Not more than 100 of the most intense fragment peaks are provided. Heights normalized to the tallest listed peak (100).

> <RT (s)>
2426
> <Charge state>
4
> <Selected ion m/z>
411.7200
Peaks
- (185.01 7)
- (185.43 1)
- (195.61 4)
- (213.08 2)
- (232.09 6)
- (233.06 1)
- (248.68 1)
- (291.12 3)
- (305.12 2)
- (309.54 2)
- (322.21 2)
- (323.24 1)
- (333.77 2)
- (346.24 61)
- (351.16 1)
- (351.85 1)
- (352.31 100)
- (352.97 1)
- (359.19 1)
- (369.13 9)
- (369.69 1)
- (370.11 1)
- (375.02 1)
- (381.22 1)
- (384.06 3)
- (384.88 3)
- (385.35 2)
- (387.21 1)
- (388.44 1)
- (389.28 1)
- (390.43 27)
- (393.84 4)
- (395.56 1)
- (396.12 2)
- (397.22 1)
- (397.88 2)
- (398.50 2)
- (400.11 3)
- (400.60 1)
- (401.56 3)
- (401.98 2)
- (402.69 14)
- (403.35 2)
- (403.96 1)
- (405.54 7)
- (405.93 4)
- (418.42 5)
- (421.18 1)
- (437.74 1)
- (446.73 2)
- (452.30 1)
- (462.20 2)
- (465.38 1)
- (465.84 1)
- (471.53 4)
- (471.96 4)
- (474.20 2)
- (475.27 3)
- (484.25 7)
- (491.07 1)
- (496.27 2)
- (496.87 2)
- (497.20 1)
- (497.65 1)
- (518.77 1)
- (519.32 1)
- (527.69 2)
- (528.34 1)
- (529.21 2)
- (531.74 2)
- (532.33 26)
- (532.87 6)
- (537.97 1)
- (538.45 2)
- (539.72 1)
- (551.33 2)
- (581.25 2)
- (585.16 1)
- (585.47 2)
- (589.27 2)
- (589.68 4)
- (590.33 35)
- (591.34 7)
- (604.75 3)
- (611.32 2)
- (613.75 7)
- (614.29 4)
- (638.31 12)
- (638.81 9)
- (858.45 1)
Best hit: [TMTpro]-IGN[Deamidated]GRPYPDHGR
Confidence: very high
Mods: a TMTpro tag on the N-terminus and deamidation on N3
Molecular formula: C65[13C]7H111N21[15N]2O21
Share of listed intensity explained: 67%
Precursor neutral mass: 1642.851 Da
Marked peaks:
232.09 → y2
291.12 → y5++
346.24 → y9-H2O+++
352.31 → y9+++
369.13 → y3
390.43 → a1 or y10+++
402.69 → b5++
418.42 → b1
475.27 → b2
484.25 → y4
527.69 → y9++
532.33 → b7++
581.25 → y5
590.33 → b3
591.34 → b3 M+1
613.75 → y11++
638.31 → b9++

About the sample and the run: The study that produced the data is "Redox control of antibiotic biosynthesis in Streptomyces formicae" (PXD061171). The sample under study is from Streptomyces formicae. Sample conditions: material: whole-cell biomass; medium: SFM agar; time: 5 days growth. Digestion of the proteins employed trypsin. For these measurements the instrument was Orbitrap Eclipse and fragmentation was done by CID. Fragment m/z values are accurate only to about 0.5.